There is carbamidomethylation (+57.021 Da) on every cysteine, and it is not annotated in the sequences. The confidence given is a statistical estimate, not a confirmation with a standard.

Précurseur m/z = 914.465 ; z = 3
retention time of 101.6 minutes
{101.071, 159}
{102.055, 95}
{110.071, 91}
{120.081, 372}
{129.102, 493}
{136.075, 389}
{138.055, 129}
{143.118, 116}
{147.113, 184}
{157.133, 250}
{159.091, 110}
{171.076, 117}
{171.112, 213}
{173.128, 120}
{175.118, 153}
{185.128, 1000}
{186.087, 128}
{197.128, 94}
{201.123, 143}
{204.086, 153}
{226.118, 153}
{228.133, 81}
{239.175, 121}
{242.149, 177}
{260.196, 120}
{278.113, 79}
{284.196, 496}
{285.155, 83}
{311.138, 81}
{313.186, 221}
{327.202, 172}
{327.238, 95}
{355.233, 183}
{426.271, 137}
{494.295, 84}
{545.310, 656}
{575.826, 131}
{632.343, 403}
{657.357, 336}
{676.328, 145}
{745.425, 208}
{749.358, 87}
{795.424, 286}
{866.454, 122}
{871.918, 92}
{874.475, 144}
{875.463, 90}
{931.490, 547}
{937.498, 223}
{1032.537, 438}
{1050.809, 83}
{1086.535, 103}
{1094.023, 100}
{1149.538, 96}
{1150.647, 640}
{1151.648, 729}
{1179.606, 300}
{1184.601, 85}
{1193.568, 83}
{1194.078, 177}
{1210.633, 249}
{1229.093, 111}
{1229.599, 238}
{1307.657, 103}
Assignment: IAVAAQNCYKVTNGAFTGEISPGMIK isolated at M+1 (85%)
Modifications: only the fixed ones
Calculated monoisotopic mass: 2739.3724 Da
Explained intensity: 64%
Bonds covered: 16 of 25
Protein match: Triosephosphate isomerase (TPI1, P60174)
Protein positions: 60-85
Taxon: Homo sapiens
Order not fixed by the main ion series: I1-A2, N7-Y9, K10-N13, G14-A15, P22-M24
Peak annotations: 147.113 y1, 260.196 y2, 545.310 y5, 632.343 y6, 745.425 y7, 874.475 y8, 931.490 y9, 1032.537 y10, 1179.606 y11, 1307.657 y13, 875.463 y17²⁺, 1094.023 y20²⁺, 1193.568 y22²⁺, 1229.093 y23²⁺, 185.128 b2, 284.196 b3, 355.233 b4, 426.271 b5, 129.102 y1-H2O, 866.454 y17-H2O²⁺, 1149.538 y21-NH3²⁺, 157.133 a2, 327.238 a4, 143.118 internal AV-CO, 171.112 internal AV, 173.128 internal VT-CO, 201.123 internal VT, 242.149 internal AVA, 313.186 internal AVAA, 101.071 imm(Q), 102.055 imm(E), 120.081 imm(F), 136.075 imm(Y), 1194.078 y22²⁺ 13C, 1229.599 y23²⁺ 13C

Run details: The sample derives from Homo sapiens. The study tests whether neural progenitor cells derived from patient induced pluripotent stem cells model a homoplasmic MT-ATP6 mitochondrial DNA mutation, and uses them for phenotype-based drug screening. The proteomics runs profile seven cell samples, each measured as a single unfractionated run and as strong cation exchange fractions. Digested with trypsin. The fragments were produced by HCD.